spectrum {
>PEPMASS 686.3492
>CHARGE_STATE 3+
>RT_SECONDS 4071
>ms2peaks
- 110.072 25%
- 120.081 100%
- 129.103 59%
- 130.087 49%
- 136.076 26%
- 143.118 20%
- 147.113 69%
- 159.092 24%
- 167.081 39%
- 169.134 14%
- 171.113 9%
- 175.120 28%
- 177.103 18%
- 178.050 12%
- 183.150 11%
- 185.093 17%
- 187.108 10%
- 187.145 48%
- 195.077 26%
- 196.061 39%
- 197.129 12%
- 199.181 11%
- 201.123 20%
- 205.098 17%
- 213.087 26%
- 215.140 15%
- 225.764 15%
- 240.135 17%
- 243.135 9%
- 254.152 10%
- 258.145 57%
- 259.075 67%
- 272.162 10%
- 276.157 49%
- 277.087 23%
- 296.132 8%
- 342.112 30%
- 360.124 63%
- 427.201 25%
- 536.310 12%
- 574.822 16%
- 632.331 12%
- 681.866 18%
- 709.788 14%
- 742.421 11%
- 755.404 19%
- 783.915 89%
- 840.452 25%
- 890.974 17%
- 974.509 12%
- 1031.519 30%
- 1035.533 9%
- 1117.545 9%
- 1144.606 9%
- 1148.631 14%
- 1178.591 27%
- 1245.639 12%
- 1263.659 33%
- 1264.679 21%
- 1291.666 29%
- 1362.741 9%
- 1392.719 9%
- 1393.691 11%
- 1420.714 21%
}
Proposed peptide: EM(+15.99)TLGFVDLLRDDFIEK
How sure: 0.99
Runners-up: n/a
Formula: C92H145N21O30S
Calculated mass: 2056.0187 Da
Share of listed intensity explained: 65%
Stretches of unproven order: E1-M2, L10-R11, F14-I15
Labelled peaks:
mz,ion
147.113,y1
276.157,y2
536.310,y4
1035.533,y8
1148.631,y9
574.822,y9++
1263.659,y10
632.331,y10++
1362.741,y11
681.866,y11++
755.404,y12++
783.915,y13++
840.452,y14++
890.974,y15++
277.087,b2
1291.666,b11
129.103,y1-H2O
130.087,y1-NH3
258.145,y2-H2O
1245.639,y10-H2O
213.087,b2-CH4SO
259.075,b2-H2O
360.124,b3-H2O
1117.545,b10-H2O
143.118,LG-CO internal
171.113,LG internal
177.103,GF-CO internal
187.145,TL-CO internal
197.129,TL-H2O internal
205.098,GF internal
215.140,TL internal
243.135,IE internal
254.152,TLG-H2O internal
272.162,TLG internal
120.081,F immonium

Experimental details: The analysed material came from Triticum aestivum. The digest was prepared with trypsin. Dissociation method: HCD.